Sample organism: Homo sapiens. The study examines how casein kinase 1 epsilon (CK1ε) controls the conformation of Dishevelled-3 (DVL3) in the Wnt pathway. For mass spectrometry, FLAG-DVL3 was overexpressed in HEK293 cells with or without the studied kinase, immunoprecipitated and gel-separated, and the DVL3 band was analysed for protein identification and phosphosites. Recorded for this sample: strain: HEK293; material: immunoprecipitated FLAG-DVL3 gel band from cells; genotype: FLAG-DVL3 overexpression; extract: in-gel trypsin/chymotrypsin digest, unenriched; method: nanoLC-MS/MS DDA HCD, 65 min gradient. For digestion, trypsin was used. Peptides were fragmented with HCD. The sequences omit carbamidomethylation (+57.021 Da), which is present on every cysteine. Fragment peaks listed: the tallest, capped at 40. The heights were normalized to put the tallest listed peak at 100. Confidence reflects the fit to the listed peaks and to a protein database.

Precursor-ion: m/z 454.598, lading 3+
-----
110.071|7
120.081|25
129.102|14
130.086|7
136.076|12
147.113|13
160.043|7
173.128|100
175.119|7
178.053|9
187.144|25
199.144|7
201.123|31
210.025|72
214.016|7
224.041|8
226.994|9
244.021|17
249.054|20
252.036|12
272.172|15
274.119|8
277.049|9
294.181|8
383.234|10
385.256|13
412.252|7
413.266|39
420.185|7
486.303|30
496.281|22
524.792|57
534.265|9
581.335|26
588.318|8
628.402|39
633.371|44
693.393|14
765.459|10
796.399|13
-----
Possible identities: {"SLLGPEHPLASLK": "99%"}
PTMs: none | Calculated mass: 1360.7715 Da | Share of listed intensity explained: 42% | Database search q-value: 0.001 | Observed mass: 1360.772 Da | Order taken from the database: S1-L2, P5-E6, P8-L12
Explained peaks:
110.071 → imm. H
129.102 → y1-H2O
130.086 → y1-NH3
147.113 → y1
173.128 → a2
201.123 → b2
383.234 → y7 2+
496.281 → y9 2+
524.792 → y10 2+
581.335 → y11 2+
628.402 → y6
765.459 → y7